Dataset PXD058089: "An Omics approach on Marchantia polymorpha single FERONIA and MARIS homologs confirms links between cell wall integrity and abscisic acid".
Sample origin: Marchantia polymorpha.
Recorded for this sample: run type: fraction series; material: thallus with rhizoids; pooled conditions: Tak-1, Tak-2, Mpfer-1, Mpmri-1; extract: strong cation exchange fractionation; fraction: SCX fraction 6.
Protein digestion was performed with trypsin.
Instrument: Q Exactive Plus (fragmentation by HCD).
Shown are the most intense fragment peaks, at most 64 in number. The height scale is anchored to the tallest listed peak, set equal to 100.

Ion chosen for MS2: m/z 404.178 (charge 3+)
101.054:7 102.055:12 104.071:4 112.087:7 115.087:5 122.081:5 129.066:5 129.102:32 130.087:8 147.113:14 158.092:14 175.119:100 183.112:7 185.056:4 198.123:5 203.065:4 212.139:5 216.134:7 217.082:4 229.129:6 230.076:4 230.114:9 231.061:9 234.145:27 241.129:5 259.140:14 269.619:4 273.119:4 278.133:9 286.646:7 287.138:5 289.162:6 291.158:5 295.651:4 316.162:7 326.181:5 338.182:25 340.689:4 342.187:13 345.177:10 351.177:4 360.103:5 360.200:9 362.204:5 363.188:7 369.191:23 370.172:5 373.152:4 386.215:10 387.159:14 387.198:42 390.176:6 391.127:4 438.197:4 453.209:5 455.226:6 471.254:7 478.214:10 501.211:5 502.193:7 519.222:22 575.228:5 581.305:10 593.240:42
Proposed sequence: KM(+15.99)NEVDDESK
Probability correct: 0.90
PTMs: oxidation on M2; Formula: C47H79N13O22S; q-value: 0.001; Source protein: Uncharacterized protein (AXG93_1409s1230, A0A176WKT2); Taxon: Marchantia polymorpha; Observed mass: 1209.512 Da
Peak assignments: {"Imm-E": 102.055, "y(1)-18": 129.102, "y(1)-17": 130.087, "y(1)": 147.113, "b(2)-64": 212.139, "y(2)-18": 216.134, "y(2)": 234.145, "b(3)-64": 326.181, "y(3)-18": 345.177, "DDE internal": 360.103, "y(3)": 363.188, "b(3)-17": 373.152, "b(3)": 390.176, "M(+15.99)NE internal": 391.127, "b(4)-64": 455.226, "y(4)": 478.214, "b(4)-18": 501.211, "b(4)-17": 502.193, "b(4)": 519.222, "y(5)-18": 575.228, "y(5)": 593.240}